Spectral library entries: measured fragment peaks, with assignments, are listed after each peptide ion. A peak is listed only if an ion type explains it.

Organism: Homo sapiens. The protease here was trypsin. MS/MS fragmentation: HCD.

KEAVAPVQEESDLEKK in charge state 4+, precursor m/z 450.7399
101.072 120 Imm-Q
102.056 215 Imm-E
129.103 999 y1-H2O
130.087 229 y1-NH3
147.113 263 y1
169.134 305 internal PV-CO
197.129 127 internal PV
240.134 235 b2-H2O
257.197 89 y2-H2O
258.145 194 b2
275.208 250 y2
311.172 103 b3-H2O
325.186 73 internal PVQ
329.182 172 b3
386.240 85 y3-H2O
404.251 75 y3
428.250 197 b4
471.294 109 a5
499.287 776 b5
517.333 132 y4
544.269 101 y9-H2O^2
544.762 111 y9-NH3^2
719.396 121 y6
848.435 81 y7
Probability: 99%

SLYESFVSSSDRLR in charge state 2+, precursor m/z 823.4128
120.081 138 Imm-F
136.076 999 Imm-Y
173.128 638 a2
175.119 581 y1
201.123 555 b2
265.118 155 internal YE-CO
288.203 217 y2
293.113 330 internal YE
362.135 156 internal YES-H2O
364.186 257 b3
380.144 180 internal YES
427.278 142 y3-NH3
444.303 534 y3
577.301 361 y10^2
641.822 149 y11^2
716.366 118 y6-NH3
723.353 356 y12^2
802.417 139 y7-H2O
803.401 453 y7-NH3
814.407 382 parent-H2O^2
820.425 187 y7
902.469 304 y8-NH3
919.496 177 y8
1049.537 201 y9-NH3
1135.582 143 y10-H2O
1136.572 380 y10-NH3
1153.589 108 y10
1265.615 232 y11-NH3
1428.676 147 y12-NH3
Probability: 99%